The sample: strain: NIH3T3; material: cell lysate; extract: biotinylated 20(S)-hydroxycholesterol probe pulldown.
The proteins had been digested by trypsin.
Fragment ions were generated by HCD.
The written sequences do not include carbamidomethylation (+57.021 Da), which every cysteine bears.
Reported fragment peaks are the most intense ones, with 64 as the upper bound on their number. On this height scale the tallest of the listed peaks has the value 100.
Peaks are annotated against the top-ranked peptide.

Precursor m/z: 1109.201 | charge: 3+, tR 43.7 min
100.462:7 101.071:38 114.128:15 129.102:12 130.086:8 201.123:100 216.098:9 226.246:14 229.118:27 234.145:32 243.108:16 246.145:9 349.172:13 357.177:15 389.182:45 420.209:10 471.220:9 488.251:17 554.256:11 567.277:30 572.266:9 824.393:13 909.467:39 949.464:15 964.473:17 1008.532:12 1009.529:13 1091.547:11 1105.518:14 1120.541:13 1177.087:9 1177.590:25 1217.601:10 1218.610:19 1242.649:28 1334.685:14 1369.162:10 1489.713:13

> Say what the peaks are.
234.15 [y2 +SK], 349.17 [y3 +D], 420.21 [y4 +A], 567.28 [y5 +F], 909.47 [y8 +TLQ], 1008.53 [y9 +V], 1242.65 [y11 +PH], 1489.71 [y13 +SC], 824.39 [y15++ +SA], 949.46 [y17++ +HL], 1120.54 [y20++ +NVE], 1177.09 [y21++ +L], 229.12 [b2 +DI], 357.18 [b3 +Q], 471.22 [b4 +N], 572.27 [b5 +T], 129.10 [y1-H2O], 130.09 [y1-NH3], 1369.16 [y24-NH3++], 554.26 [b5-H2O], 201.12 [a2], 216.10 [int. NT], 243.11 [int. QN], 101.07 [Q immonium], 1009.53 [y9 13C], 1177.59 [y21++ 13C]

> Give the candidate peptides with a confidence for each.
DIQNTQCLLNVEHLSASCPHVTLQFADSK, almost certain, 99%

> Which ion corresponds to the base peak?
The ion a2 gives the peak at m/z 201.123; it corresponds to the first 2 residues (DI), charge 1+, minus CO.

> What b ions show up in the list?
b2, b3, b4 and b5.

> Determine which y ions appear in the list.
y2, y3, y4, y5, y8, y9, y11, y13, y15, y17, y20 and y21.